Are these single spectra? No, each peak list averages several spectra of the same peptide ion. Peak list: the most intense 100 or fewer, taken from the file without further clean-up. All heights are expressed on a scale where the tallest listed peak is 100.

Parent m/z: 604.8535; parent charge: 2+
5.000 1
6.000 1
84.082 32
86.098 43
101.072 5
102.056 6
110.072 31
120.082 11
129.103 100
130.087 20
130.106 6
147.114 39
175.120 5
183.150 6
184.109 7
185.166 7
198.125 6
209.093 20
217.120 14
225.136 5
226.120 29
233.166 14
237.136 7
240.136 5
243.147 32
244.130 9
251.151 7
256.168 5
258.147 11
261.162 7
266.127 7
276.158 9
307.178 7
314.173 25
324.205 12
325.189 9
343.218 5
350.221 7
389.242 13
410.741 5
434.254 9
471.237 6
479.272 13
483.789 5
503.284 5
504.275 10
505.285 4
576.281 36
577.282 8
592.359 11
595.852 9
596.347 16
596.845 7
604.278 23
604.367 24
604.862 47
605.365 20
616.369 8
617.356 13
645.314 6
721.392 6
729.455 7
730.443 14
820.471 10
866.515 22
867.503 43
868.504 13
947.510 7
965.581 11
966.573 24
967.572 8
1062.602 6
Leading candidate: NKVHIIN[Deamidated]LEK (confident, 99%)
Modifications: deamidation on N7 | Chemical formula: C54H93N15O16 | Intensity explained: 68% | Backbone bonds with an ion: 8 of 9 | From protein: Small ribosomal subunit protein uS2 (rpsB, P0A7V0) | Organism: Escherichia coli | Order taken from the database: N1-K2
Fragment matches: 129.103 -> y1-H2O+ | 604.862 -> precursor++ | 867.503 -> y7+ | 86.098 -> imm(L/I) | 147.114 -> y1+ | 84.082 -> imm(K-NH3) | 243.147 -> b2+ | 110.072 -> imm(H) | 226.120 -> b2-NH3+ | 966.573 -> y8+ | 130.087 -> y1-NH3+ | 605.365 -> precursor++ isotope | 596.347 -> precursor-NH3++ | 730.443 -> y6+ | 479.272 -> b4+ | 868.504 -> y7+ isotope | 617.356 -> y5+ | 389.242 -> y3+ | 324.205 -> b3-H2O+ | 258.147 -> y2-H2O+ | 592.359 -> b5+ | 504.275 -> y4+ | 820.471 -> b7+ | 276.158 -> y2+ | 434.254 -> y7++ | 595.852 -> precursor-H2O++ | 325.189 -> b3-NH3+ | 967.572 -> y8+ isotope | 237.136 -> internal VH | 596.845 -> precursor-NH3++ isotope | 251.151 -> internal HI | 350.221 -> internal VHI | 1062.602 -> b9+ | 130.106 -> y1-H2O+ isotope | 102.056 -> imm(E) | 225.136 -> b2-H2O+ | 410.741 -> b7++ | 483.789 -> y8++ | 505.285 -> y4+ isotope

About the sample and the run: Taxonomy: Escherichia coli. MS/MS fragmentation: HCD.